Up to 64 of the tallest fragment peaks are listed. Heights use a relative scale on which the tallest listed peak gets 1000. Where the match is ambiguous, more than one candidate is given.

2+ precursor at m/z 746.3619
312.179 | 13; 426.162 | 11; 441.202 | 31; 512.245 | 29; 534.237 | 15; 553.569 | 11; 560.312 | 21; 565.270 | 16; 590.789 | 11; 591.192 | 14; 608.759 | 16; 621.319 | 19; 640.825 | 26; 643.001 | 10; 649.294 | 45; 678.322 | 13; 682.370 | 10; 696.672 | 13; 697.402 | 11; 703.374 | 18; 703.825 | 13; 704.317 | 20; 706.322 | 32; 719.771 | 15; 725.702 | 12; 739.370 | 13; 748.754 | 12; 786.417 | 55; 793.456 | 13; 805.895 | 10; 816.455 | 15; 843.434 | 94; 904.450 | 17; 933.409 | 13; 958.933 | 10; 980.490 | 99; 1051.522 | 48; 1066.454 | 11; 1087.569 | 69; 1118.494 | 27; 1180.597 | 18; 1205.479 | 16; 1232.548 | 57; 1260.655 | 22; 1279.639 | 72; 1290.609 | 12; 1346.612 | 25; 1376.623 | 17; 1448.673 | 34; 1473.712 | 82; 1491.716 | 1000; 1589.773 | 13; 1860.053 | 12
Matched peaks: 560.312 is y4+ | 786.417 is y6+ +PE | 843.434 is y7+ +G | 980.490 is y8+ +H | 1051.522 is y9+ +A | 1180.597 is y10+ +E | 590.789 is y10++ | 1279.639 is y11+ +V | 441.202 is b4+ | 512.245 is b5+ +A | 649.294 is b6+ +H | 706.322 is b7+ +G | 1118.494 is b10+ +PEW | 1232.548 is b11+ +N | 678.322 is a7+ | 1491.716 is parent+
Leading candidate: PDVEAHGPEWNLK - confident, 99%
PTMs: none | Calculated mass: 1490.7154 Da | Mass error: -4.1 ppm | Matched intensity: 71% | Cleavages seen: 9 of 12 | Protein: Neuroblast differentiation-associated protein AHNAK (AHNAK, Q09666) | Neutral mass: 1490.709 Da | Cleavage: one end was not made by the enzyme | Residues the ladder does not order: P1-D2, P8-E9, L12-K13

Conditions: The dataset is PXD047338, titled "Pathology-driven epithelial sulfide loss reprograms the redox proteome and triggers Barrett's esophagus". Source organism: Homo sapiens. Sample details: material: esophageal biopsy. The proteins underwent trypsin digestion. The instrument in this experiment was timsTOF Pro 2.